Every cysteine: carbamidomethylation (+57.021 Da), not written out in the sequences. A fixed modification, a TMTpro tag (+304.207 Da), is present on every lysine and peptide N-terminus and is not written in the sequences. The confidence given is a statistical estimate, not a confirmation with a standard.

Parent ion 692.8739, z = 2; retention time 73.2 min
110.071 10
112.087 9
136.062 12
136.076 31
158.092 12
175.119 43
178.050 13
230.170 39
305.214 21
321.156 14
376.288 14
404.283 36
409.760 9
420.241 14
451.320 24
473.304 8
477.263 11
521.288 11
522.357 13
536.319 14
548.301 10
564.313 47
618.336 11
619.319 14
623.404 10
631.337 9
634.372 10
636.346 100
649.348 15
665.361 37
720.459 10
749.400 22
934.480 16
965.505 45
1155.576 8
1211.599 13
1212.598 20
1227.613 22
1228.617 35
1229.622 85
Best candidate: DTIDQGLYR (secure, 99%)
Elemental formula: C54[13C]7H98N14[15N]2O20 | Monoisotopic mass: 1383.7319 Da | Explained intensity: 40% | Bonds covered: 6 of 8 | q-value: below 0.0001 | From protein: eIF-2-alpha kinase GCN2 (EIF2AK4, Q9P2K8) | Position in protein: 812-820 | Precursor neutral mass: 1383.733 Da | Order not fixed by the main ion series: Q5-G6, L7-Y8
Labelled peaks: imm(R-17) (112.087), imm(Y) (136.076), y1-17 (158.092), y1 (175.119), cleaved tag (305.214), y2-17 (321.156), b1 (420.241), b2 (521.288), y5-17 (619.319), b3 (634.372), y5 (636.346), b4 (749.400), b6 (934.480), y8 (965.505)

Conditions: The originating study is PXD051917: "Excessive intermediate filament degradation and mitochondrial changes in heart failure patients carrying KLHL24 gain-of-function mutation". The sample originates from Homo sapiens. The proteins were cleaved with trypsin. The measurements used Orbitrap Exploris 480 as the mass spectrometer and HCD for fragmentation.